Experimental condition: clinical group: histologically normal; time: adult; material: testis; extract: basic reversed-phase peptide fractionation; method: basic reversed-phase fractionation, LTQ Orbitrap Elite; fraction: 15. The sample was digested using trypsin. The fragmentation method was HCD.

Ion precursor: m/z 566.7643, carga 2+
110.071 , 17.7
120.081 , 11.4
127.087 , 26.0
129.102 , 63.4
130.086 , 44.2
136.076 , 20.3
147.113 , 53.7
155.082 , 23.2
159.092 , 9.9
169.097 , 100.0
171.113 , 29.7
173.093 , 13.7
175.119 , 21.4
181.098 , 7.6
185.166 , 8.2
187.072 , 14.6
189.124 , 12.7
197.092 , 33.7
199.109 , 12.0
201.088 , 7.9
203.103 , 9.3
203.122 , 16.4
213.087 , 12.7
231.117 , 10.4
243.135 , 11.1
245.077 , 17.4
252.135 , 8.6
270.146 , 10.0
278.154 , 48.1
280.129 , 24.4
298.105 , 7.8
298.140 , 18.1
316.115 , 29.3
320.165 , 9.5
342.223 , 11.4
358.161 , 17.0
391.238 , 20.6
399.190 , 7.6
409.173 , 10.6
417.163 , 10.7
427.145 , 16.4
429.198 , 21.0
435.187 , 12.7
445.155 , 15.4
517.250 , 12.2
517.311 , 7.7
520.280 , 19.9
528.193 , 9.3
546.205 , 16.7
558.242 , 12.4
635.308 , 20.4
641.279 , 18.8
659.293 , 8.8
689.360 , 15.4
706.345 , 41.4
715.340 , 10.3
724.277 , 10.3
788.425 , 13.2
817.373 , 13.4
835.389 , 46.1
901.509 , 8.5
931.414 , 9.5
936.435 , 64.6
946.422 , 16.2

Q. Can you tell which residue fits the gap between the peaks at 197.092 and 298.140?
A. Gap 101.048: threonine (T), residue mass 101.048.

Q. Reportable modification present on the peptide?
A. Yes. To report: acetylation on the N-terminus.

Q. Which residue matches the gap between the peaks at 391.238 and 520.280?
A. Between the peaks lies a gap of 129.042, matching glutamate (E), for which the residue mass is 129.043.

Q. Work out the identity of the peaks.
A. 129.102 -> y(1)-H2O; 130.086 -> y(1)-NH3; 147.113 -> y(1); 169.097 -> a(2); 171.113 -> PT-CO internal; 173.093 -> EA-CO internal; 181.098 -> PT-H2O internal; 187.072 -> AD internal; 197.092 -> b(2); 199.109 -> PT internal; 201.088 -> EA internal; 243.135 -> EL internal; 245.077 -> DE internal; 270.146 -> a(3); 278.154 -> y(2); 280.129 -> b(3)-H2O; 298.105 -> EAD-H2O internal; 298.140 -> b(3); 316.115 -> EAD internal; 358.161 -> DEL internal; 391.238 -> y(3); 399.190 -> PTEA internal; 409.173 -> b(4)-H2O; 417.163 -> TEAD internal; 429.198 -> ADEL internal; 445.155 -> EADE internal; 517.250 -> y(9)^2; 520.280 -> y(4); 635.308 -> y(5); 706.345 -> y(6); 724.277 -> b(7)-H2O; 817.373 -> y(7)-H2O; 835.389 -> y(7); 936.435 -> y(8)

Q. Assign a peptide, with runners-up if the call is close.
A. (ac)-GPTEADELMK (prob. 0.99)

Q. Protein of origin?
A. Glucose-6-phosphate 1-dehydrogenase (G6PD, P11413), residues 488 to 497.